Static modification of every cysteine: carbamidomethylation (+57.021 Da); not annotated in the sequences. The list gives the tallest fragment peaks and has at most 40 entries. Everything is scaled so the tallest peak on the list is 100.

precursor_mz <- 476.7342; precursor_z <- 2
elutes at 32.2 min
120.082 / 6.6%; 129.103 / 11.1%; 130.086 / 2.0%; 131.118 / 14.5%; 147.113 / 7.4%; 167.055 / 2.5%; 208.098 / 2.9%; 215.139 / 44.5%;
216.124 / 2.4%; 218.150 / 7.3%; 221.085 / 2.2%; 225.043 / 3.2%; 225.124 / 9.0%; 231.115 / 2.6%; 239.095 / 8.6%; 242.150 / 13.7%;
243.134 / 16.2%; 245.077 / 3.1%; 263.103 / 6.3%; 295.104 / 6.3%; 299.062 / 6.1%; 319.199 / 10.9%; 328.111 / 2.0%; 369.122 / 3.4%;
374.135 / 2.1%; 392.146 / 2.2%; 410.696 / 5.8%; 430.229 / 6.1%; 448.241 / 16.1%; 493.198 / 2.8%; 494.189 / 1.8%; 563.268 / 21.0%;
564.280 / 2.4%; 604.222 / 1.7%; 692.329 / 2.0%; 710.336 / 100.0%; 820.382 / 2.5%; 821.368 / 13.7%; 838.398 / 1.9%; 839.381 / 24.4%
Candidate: LQ[+0.9840]FDETAK
Match confidence: good
Close rivals: LQFDETAK as its M+1 isotope (speculative)
The extra dalton could be deamidation or an isotope peak.
Modifications: deamidation on Q2 | Chemical formula: C42H65N9O16 | Theoretical neutral mass: 951.4549 Da | Error: -1.1 ppm | Backbone bonds with an ion: 7 of 7 | Protein: RIB43A-like with coiled-coils protein 2 (RIBC2, Q9H4K1) | Species: Homo sapiens | Neutral mass: 951.454 Da
Matched peaks under the best match: immonium F = 120.082, y1-H2O = 129.103, y1-NH3 = 130.086, y1 = 147.113, a2 = 215.139, y2 = 218.150, b2-H2O = 225.124, b2 = 243.134, DE internal = 245.077, FD internal = 263.103, y3 = 319.199, Q[+0.9840]FD internal = 392.146, y4-H2O = 430.229, y4 = 448.241, FDET internal = 493.198, y5 = 563.268, y6-H2O = 692.329, y6 = 710.336, y7-H2O = 821.368, y7 = 839.381

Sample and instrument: Species: Homo sapiens. Digestion protease: trypsin. For these spectra the fragmentation method was HCD.